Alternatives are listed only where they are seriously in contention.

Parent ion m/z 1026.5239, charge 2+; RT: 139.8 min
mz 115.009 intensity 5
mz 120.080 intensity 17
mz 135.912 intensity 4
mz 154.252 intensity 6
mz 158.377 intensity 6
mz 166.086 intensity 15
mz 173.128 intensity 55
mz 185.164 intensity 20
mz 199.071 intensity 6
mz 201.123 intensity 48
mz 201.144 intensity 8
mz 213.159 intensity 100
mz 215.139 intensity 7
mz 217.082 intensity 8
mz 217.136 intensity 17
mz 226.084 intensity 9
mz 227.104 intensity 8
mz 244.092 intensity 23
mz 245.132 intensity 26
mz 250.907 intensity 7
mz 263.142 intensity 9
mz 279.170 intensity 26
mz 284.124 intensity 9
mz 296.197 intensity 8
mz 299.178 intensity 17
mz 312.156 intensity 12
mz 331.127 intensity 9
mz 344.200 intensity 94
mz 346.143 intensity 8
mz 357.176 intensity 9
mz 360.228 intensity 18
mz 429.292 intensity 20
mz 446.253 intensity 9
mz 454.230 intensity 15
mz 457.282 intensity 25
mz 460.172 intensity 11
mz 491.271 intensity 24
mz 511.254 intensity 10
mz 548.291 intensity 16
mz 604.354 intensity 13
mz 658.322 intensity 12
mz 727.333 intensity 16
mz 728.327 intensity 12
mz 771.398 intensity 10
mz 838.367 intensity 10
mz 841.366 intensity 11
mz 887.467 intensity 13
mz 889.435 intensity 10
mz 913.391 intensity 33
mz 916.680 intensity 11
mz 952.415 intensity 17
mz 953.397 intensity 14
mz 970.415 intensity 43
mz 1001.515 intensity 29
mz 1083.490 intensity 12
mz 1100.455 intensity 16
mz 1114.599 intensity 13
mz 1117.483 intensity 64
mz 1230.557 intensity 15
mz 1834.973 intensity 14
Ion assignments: [(120.080, "imm. F"), (166.086, "y1"), (185.164, "a2"), (213.159, "b2"), (226.084, "int EGG-H2O"), (244.092, "int EGG"), (279.170, "y2"), (284.124, "int GPE"), (331.127, "int SEN"), (344.200, "b3"), (357.176, "int NEI"), (429.292, "a4"), (454.230, "int PEGGL"), (457.282, "b4"), (604.354, "b5"), (887.467, "b8"), (1001.515, "b10"), (1114.599, "b11")]
Ranked matches:
#1 VLMIFGPEGGLSENEISLF (99%)
Modifications: none; Elemental formula: C94H146N20O29S; Calculated mass: 2051.0285 Da; Precursor mass error: +2.3 ppm; Intensity explained: 41%; Bond coverage: 9 of 18; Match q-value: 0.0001; Observed mass: 2051.033 Da; Order not fixed by the main ion series: V1-L2, G6-E8, S12-S17

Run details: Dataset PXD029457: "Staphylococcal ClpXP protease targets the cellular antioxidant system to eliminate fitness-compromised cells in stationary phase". The sample under study is from Staphylococcus aureus. The enzyme used for digestion was trypsin. The instrument used was Orbitrap Fusion Lumos.